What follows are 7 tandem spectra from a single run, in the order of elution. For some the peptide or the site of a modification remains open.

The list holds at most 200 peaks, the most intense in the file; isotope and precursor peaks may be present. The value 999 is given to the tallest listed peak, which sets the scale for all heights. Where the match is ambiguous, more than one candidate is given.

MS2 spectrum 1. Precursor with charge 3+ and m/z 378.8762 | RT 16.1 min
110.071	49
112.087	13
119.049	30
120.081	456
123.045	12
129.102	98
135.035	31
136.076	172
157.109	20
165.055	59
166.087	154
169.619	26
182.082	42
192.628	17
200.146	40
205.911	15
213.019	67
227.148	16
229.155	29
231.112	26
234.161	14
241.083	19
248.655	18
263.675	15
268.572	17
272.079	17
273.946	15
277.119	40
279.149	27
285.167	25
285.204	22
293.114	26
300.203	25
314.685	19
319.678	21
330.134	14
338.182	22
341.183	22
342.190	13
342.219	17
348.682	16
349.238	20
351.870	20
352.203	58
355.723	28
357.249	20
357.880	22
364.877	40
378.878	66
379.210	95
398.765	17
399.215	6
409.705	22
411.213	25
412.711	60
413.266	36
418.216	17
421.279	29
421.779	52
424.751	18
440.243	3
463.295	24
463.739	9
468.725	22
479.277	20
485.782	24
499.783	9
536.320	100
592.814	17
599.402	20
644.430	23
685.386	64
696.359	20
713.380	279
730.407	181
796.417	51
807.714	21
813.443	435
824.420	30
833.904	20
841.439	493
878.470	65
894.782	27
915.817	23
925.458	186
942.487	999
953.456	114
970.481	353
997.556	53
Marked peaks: no ion series assigned
Peptide matches: unidentified

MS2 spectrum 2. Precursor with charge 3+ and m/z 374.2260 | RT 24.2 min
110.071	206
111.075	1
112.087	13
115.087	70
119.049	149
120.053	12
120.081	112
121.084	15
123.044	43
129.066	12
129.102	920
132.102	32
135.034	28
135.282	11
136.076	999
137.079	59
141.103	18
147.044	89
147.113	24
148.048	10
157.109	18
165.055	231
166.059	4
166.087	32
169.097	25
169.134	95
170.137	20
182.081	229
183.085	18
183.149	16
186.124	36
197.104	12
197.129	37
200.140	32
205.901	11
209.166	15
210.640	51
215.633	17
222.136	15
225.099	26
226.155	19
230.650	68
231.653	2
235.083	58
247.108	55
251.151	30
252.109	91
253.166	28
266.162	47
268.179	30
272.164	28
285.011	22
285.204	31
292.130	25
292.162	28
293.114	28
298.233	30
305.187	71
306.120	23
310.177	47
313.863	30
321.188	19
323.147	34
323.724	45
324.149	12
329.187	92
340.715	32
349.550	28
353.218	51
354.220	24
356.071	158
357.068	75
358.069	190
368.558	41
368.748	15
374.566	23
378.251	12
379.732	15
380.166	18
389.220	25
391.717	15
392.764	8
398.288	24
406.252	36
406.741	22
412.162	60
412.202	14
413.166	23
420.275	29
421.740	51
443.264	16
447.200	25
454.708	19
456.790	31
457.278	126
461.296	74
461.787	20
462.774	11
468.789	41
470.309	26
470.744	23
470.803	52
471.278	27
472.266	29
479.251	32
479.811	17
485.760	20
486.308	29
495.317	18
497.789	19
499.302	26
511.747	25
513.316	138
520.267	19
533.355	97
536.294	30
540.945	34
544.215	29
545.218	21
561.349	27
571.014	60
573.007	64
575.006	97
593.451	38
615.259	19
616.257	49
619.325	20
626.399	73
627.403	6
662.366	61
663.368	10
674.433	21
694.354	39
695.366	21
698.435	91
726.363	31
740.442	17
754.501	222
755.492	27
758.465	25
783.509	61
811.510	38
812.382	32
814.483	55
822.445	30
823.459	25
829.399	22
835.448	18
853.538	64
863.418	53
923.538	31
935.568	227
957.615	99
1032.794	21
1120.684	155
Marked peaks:
ion	m/z
y1 +Y	182.08
y2 +K	310.18
b2 +RK	285.20
b4 +YI	561.35
b5 +I	674.43
b6^2 +H	406.25
b2-NH3	268.18
b3-H2O^2	215.63
b7-H2O^2	461.30
b7-NH3^2	461.79
a3	420.28
a4	533.36
imm(H)	110.07
imm(R-NH3)	112.09
imm(Y)	136.08
imm(H) iso1	111.08
imm(Y) iso1	137.08
y1 iso1	183.09
Peptide matches:
* RKYIIHKY - possible, 60%

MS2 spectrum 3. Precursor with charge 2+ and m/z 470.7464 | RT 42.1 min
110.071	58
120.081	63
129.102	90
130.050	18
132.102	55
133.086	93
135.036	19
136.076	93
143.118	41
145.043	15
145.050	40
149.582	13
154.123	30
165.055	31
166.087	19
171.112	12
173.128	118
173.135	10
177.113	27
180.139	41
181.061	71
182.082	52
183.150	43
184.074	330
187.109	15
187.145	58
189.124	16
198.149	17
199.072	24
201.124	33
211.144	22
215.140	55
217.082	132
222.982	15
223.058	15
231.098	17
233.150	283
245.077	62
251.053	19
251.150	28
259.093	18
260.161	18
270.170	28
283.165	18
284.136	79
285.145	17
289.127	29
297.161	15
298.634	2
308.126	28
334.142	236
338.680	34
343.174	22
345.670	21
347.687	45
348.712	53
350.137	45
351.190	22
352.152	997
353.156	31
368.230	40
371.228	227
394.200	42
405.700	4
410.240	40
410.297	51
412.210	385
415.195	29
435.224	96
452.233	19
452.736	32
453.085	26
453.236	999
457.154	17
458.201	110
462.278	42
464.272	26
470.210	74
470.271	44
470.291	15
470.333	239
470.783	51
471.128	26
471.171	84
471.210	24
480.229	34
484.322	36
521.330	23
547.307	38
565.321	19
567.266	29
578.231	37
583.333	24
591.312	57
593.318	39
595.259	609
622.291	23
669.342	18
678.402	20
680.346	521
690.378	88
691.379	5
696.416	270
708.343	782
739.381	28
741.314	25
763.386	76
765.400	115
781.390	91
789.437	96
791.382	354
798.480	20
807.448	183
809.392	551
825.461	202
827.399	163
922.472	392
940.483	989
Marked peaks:
ion	m/z
y1 +L	132.10
y2 +T	233.15
y6	696.42
y6^2	348.71
y7 +E	825.46
b2 +DE	245.08
b4 +GR	458.20
b5 +H	595.26
b6 +L	708.34
b7 +T	809.39
y2-H2O	215.14
y6-H2O	678.40
y7-H2O	807.45
b5-NH3	578.23
b5-H2O^2	289.13
b6-H2O^2	345.67
b7-H2O	791.38
a2	217.08
a5	567.27
a6	680.35
p	940.48
internal EGR	343.17
internal GRH	351.19
internal GRHL	464.27
internal EGRH	480.23
imm(H)	110.07
Peptide matches:
* DEGRHLTL - probable, 95%

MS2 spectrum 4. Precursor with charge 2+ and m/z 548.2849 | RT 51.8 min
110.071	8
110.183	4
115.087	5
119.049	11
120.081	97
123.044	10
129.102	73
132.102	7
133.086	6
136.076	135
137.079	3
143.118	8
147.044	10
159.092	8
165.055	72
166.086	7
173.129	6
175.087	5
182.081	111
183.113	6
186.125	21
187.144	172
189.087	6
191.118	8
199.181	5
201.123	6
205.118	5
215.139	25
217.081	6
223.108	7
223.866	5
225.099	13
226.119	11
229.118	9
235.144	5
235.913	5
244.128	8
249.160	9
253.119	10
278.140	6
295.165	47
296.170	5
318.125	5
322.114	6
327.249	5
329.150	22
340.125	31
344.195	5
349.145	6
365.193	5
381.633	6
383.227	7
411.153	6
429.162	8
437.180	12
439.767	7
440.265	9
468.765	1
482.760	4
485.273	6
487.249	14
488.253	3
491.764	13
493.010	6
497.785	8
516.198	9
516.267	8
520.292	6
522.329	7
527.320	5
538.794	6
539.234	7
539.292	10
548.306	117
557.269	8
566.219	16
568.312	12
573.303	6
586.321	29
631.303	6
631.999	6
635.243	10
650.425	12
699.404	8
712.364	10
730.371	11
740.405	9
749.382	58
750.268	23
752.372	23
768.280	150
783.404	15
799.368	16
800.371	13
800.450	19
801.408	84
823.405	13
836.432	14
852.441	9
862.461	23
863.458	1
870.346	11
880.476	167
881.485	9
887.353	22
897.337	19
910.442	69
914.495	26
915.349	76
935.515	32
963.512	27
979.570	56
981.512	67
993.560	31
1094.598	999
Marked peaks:
ion	m/z
y1 +Y	182.08
y2 +L	295.17
y6	752.37
y7 +A	823.41
y8 +S	910.44
b2 +KG	186.13
b4 +SA	344.20
b8	801.41
b9 +L	914.50
b8-H2O	783.40
imm(Y)	136.08
imm(Y) iso1	137.08
y2 iso1	296.17
Peptide matches:
* KGSAGPM[Oxidation]RLY - probable, 90%
Further peaks fit a co-eluting peptide: TLDDKKVYL/2 at m/z 547.81, with y1 132.10, b2 215.14, y4 522.33, y5 650.43, b7 800.45, y7 880.48, b8 963.51, y8 993.56

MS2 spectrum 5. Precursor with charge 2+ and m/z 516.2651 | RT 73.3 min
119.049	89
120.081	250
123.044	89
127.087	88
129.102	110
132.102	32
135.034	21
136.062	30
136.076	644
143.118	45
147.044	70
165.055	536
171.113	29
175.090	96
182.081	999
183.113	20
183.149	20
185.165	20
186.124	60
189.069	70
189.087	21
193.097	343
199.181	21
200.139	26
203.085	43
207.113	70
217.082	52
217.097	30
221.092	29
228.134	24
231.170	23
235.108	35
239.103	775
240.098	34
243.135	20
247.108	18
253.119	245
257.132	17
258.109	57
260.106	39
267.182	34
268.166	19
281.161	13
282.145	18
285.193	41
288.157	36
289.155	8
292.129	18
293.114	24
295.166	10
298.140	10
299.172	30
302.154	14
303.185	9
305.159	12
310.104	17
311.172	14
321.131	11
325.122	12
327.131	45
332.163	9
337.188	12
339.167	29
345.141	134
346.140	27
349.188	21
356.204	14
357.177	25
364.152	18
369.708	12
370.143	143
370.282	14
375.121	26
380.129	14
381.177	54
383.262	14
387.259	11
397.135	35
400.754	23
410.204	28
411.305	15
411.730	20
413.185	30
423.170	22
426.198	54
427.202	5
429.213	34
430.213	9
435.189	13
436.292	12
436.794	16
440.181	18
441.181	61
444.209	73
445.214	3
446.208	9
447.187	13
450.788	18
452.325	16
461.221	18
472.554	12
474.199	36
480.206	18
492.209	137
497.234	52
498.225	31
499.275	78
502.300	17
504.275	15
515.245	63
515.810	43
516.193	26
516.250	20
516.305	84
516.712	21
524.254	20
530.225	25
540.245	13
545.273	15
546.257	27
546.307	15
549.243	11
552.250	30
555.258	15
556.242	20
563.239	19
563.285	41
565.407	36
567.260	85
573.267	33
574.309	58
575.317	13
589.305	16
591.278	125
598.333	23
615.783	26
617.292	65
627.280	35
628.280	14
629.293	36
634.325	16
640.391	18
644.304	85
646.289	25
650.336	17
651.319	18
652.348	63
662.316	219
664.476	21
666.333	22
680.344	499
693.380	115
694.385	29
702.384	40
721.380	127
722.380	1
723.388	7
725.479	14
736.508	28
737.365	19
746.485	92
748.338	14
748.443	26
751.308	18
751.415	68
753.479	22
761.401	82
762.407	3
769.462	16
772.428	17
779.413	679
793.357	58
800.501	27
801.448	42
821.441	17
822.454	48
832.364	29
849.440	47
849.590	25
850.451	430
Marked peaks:
ion	m/z
y1 +Y	182.08
y2 +A	253.12
b2 +KG	186.12
b3 +Y	349.19
b5 +SM	567.26
b6 +I	680.34
b7 +V	779.41
b8 +A	850.45
b3-NH3	332.16
b7-H2O	761.40
a6	652.35
a7	751.42
a8	822.45
imm(Y)	136.08
b7-H2O iso1	762.41
Peptide matches:
* KGYSMIVAY - probable, 90%
Further peaks fit a co-eluting peptide: FSEQVAMGY/2 at m/z 516.23, with b2 235.11, y2 239.10, b3 364.15, y3 370.14, y4 441.18, b4 492.21, b5 591.28, b6 662.32, b7 793.36

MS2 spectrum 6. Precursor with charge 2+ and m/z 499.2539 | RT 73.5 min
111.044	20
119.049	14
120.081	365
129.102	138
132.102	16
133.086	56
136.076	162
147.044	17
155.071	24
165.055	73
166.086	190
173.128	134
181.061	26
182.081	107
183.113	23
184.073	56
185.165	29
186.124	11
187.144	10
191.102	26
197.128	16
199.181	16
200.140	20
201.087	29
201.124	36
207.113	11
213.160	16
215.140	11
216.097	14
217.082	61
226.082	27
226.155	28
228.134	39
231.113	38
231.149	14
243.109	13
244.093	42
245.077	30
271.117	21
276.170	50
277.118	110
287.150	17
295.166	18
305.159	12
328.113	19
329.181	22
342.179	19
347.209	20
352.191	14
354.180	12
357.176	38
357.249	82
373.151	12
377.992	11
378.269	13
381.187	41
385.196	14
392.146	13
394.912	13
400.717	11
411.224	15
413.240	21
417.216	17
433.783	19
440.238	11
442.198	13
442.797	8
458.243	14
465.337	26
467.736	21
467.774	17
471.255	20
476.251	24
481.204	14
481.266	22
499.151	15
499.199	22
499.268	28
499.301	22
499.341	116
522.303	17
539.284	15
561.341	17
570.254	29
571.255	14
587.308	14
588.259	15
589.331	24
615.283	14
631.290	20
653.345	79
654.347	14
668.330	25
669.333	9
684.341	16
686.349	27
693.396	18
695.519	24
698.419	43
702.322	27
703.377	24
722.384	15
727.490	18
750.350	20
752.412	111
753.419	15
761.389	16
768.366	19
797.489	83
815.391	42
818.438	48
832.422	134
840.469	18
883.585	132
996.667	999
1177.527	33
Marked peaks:
ion	m/z
y1 +F	166.09
b2 +FK	276.17
b3 +A	347.21
b4 +E	476.25
b5 +L	589.33
b5^2	295.17
b6 +N	703.38
b6^2	352.19
b7 +E	832.42
y2-H2O	277.12
y3-NH3	392.15
b4-H2O	458.24
b6-NH3	686.35
b7-NH3	815.39
a5	561.34
internal KAE	329.18
internal ELN	357.18
imm(F)	120.08
Peptide matches:
* FKAELNEF - probable, 90%

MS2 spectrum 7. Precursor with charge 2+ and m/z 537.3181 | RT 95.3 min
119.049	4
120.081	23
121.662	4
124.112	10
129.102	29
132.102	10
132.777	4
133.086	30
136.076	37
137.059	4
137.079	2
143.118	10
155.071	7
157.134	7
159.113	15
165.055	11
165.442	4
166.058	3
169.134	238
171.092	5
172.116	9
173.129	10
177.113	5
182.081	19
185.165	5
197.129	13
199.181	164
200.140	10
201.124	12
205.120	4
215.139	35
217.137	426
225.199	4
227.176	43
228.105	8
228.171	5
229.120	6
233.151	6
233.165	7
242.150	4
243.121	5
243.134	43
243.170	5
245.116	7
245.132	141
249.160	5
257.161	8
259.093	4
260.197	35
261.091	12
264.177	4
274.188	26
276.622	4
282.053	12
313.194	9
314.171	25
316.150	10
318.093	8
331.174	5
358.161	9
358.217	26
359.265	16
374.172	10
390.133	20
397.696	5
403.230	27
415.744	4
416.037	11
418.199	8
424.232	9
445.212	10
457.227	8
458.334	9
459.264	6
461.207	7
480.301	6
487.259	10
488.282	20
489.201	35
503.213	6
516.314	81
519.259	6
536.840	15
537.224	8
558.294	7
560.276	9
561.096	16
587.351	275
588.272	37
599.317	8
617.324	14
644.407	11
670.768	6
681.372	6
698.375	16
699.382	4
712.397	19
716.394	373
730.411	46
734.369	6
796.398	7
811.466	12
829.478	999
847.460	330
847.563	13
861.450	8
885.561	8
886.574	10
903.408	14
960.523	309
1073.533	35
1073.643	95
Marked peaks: no ion series assigned
Peptide matches: none found
Some peaks fit a peptide that may have been co-isolated: IMLEALERV/2 at m/z 537.31, with b2 245.13, y2 274.19, b3 358.22, y3 403.23, b4 487.26, y4 516.31, b5 558.29, y5 587.35, y6 716.39, y7 829.48, y8 960.52

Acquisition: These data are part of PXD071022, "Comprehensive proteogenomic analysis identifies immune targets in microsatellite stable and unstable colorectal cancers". Biological source: Homo sapiens. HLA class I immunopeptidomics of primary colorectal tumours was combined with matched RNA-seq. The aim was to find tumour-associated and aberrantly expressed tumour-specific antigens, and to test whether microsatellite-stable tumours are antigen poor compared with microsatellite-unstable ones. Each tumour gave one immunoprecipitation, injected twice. Recorded for this sample: material: primary tumor tissue (colon); clinical group: colorectal adenocarcinoma; extract: HLA class I peptides (W6/32 immunoprecipitation). The peptides were analyzed without enzymatic digestion. Acquisition was done on Orbitrap Ascend.